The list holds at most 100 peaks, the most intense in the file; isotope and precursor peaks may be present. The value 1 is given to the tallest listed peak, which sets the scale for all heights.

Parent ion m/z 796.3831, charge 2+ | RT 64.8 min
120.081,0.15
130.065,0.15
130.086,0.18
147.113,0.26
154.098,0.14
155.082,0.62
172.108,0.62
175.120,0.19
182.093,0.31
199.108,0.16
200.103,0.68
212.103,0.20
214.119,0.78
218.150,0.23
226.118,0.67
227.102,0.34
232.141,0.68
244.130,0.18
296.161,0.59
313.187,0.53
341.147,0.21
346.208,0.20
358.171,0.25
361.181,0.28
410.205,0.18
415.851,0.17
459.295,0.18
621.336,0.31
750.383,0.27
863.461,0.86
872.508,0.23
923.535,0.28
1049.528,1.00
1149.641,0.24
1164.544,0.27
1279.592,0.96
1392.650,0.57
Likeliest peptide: QALDDGELEFLEGR, very strong
Modifications: none; Formula: C68H106N18O26; Theoretical neutral mass: 1590.7526 Da; Backbone bonds with an ion: 10 of 13; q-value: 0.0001; Protein's organism: Escherichia coli; Precursor neutral mass: 1590.752 Da; Residues whose order the peaks leave open: Q1-A2, G6-E7, F10-L11
Annotation: 120.081 imm(F) | 172.108 a2 | 175.120 y1 | 182.093 b2-H2O | 200.103 b2 | 232.141 y2 | 296.161 b3-NH3 | 313.187 b3 | 361.181 y3 | 410.205 b4-H2O | 621.336 y5 | 750.383 y6 | 863.461 y7 | 1049.528 y9 | 1164.544 y10 | 1279.592 y11 | 1392.650 y12

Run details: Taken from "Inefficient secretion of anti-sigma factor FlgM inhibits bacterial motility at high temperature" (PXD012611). Biological source: Escherichia coli. Sample conditions: run type: fraction series; material: cells; pool: peptides of all growth temperatures (37°C and 42°C); extract: high pH reversed-phase peptide fraction. The digesting enzyme was trypsin. Acquired on Q Exactive.